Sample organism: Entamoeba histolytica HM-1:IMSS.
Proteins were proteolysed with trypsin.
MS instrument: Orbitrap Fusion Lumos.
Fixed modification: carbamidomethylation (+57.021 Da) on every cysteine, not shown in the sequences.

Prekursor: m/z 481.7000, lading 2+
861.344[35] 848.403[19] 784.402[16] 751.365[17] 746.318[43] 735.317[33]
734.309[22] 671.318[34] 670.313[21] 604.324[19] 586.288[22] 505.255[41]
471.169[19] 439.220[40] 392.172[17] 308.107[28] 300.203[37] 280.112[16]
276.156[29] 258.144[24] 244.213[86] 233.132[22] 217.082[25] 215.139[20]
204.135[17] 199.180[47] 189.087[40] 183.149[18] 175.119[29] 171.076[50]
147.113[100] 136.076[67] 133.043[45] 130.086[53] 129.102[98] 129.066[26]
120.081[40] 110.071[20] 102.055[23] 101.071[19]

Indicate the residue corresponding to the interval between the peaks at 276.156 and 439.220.
The step is 163.064; tyrosine (Y) has residue mass 163.063 and matches it.

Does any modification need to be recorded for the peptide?
The answer is no.

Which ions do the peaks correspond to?
147.113 -> y1 +K | 276.156 -> y2 +E | 439.220 -> y3 +Y | 586.288 -> y4 +F | 746.318 -> y5 +C | 861.344 -> y6 +D | 217.082 -> b2 +TD | 129.102 -> y1-H2O | 130.086 -> y1-NH3 | 258.144 -> y2-H2O | 189.087 -> a2 | 471.169 -> int. CFY | 102.055 -> Imm-E | 120.081 -> Imm-F | 133.043 -> Imm-C(cam) | 136.076 -> Imm-Y

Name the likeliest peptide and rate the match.
1. TDCFYEK (almost certain, 99%)

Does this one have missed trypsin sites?
There are none.